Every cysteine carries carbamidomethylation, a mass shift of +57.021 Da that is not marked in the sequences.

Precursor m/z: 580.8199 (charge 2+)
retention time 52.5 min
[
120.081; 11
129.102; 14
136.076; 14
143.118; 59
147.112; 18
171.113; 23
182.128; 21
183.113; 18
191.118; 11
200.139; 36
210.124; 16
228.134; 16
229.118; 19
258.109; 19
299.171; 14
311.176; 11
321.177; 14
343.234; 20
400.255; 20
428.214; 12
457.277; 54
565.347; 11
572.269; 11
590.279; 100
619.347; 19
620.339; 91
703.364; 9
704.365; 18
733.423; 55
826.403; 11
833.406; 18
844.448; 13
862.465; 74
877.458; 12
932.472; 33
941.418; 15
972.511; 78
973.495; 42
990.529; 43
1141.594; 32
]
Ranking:
- AVQEIYGGPVK | 99%
Modifications: none | Chemical formula: C53H85N13O16
Peak labels: y1-18 129.102, immonium Y 136.076, a2 143.118, y1 147.112, b2 171.113, int. VQ-28 200.139, int. VQ 228.134, int. QE 258.109, b3 299.171, y3 343.234, y4 400.255, b4 428.214, y5 457.277, y6 620.339, b6 704.365, y7 733.423, y8-18 844.448, y8 862.465, y9-18 972.511, y9-17 973.495, y9 990.529

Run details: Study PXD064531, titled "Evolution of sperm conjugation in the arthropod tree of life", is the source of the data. The sample: organism: Cuerna striata; material: spermatostyles (pooled from several males); extract: SDS-PAGE gel slice, in-gel tryptic digest; fraction: gel slice 2. For digestion, trypsin was used. Instrument of acquisition: Orbitrap Fusion Lumos.